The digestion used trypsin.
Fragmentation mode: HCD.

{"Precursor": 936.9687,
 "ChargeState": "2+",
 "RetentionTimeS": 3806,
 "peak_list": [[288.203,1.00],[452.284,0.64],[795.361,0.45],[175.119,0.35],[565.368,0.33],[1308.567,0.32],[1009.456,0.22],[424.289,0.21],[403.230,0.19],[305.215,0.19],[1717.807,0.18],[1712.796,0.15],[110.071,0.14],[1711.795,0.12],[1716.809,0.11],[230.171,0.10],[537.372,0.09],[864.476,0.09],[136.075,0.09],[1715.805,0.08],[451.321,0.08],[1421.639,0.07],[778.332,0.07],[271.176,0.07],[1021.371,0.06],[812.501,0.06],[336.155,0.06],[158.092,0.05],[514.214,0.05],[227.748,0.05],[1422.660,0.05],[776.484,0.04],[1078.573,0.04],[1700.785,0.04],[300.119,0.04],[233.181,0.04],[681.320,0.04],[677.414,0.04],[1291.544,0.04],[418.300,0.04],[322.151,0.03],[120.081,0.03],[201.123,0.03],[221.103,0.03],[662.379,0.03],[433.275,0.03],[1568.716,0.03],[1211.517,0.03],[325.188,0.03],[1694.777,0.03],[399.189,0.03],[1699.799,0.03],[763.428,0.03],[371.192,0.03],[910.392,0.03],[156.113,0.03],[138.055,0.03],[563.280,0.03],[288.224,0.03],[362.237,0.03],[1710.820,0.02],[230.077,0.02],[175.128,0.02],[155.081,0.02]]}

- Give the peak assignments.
  y1+ 175.119, y2+ 288.203, y3+ 403.230, y5+ 681.320, y6+ 795.361, y7+ 910.392, y8+ 1009.456, y10+ 1211.517, y11+ 1308.567, y12+ 1421.639, b1+ 452.284, b2+ 565.368, b5+ 864.476, b7+ 1078.573, y1-NH3+ 158.092, y2-NH3+ 271.176, y6-NH3+ 778.332, y11-NH3+ 1291.544, b11-NH3+ 1568.716, a1+ 424.289, a2+ 537.372, int. DN 230.077, int. PSD 300.119, int. PSDV 399.189, int. PSDVD 514.214, Imm-F 120.081, Imm-Y 136.075, intact tag 305.215

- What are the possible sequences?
  [TMTpro]-FIPSDVDNYDDIR - firm

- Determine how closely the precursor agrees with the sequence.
  Error in ppm: +0.1 (calculated m/z 936.9686).

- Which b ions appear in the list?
  b1, b2, b5 and b7.